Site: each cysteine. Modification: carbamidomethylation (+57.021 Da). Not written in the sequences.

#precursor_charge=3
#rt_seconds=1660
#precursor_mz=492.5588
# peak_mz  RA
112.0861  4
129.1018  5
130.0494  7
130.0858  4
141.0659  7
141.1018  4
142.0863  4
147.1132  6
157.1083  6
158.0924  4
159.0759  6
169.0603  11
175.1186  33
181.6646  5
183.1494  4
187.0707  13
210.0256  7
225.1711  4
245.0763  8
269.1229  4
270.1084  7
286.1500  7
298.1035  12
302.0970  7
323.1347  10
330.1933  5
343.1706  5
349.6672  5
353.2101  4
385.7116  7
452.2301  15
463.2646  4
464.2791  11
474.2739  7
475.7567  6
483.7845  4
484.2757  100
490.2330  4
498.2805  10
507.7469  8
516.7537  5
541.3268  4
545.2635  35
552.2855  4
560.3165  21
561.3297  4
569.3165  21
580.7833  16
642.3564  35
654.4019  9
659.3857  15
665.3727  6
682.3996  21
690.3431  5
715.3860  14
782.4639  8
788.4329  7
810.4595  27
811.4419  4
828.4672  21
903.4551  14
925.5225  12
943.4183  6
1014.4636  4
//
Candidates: {"EGEAGEDEVGRAEK": "99%"}
Modified residues: none | Monoisotopic mass: 1474.6536 Da | Explained intensity: 36% | From protein: Ribosome-recycling factor (frr, P9WGY1) | Location: 145-158 | Order taken from the database: E1-G2, G10-E13
Peaks accounted for: 147.11 y1, 560.32 y5, 659.39 y6, 330.19 y6 2+, 788.43 y7, 903.46 y8, 452.23 y8 2+, 516.75 y9 2+, 545.26 y10 2+, 580.78 y11 2+, 187.07 b2, 129.10 y1-H2O, 130.09 y1-NH3, 642.36 y6-NH3, 385.71 y7-H2O 2+, 507.75 y9-H2O 2+, 169.06 b2-H2O, 298.10 b3-H2O, 159.08 a2, 302.10 internal-GED, 112.09 Imm-R-NH3
Another precursor seems to contribute: RINNALQR/2 at m/z 492.79, with 175.12 y1, 498.28 b4, 569.32 b5, 682.40 b6, 715.39 y6, 810.46 b7, 828.47 y7

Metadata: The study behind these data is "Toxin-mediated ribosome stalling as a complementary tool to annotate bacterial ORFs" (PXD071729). The sample derives from Mycobacterium tuberculosis H37Rv. Proteolytic enzyme: trypsin. Mass spectrometer used: Orbitrap Eclipse.